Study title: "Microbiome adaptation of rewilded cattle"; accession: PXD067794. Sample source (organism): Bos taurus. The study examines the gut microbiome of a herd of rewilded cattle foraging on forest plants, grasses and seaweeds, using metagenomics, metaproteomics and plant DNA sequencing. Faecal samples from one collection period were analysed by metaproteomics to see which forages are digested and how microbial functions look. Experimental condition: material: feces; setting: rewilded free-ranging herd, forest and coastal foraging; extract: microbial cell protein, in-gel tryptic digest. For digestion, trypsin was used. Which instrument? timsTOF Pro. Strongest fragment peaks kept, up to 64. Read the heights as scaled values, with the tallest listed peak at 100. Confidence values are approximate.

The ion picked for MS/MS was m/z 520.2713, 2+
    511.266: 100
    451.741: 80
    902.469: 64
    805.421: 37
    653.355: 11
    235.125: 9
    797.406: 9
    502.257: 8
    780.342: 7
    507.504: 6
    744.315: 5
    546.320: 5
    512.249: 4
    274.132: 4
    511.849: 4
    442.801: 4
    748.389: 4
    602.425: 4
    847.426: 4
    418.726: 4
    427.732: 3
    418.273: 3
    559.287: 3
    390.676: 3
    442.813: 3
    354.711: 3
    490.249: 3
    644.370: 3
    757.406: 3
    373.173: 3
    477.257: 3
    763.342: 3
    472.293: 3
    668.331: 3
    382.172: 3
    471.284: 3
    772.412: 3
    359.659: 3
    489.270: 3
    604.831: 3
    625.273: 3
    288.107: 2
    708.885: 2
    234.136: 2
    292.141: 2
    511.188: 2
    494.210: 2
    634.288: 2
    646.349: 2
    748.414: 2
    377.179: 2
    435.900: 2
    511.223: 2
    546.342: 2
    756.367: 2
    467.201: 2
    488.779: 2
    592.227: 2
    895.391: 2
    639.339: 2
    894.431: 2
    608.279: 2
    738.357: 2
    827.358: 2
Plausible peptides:
1) HPGW(ox)QGTLK - fairly high, 90%
Modifications: oxidation on W4; Elemental formula: C47H70N14O13; Calculated mass: 1038.5247 Da; Precursor error: +3.2 ppm; Share of listed intensity explained: 64%; Protein match: Bile salt-activated lipase (CEL, P30122); Protein positions: 66-74
Labelled peaks: precursor-H2O²⁺ = 511.266, y8²⁺ = 451.741, y8 = 902.469, y7 = 805.421, b7 = 780.342, y5 = 546.320, b3-H2O = 274.132, y6 = 748.389, y4 = 418.273, b7²⁺ = 390.676, b3 = 292.141, b4 = 494.210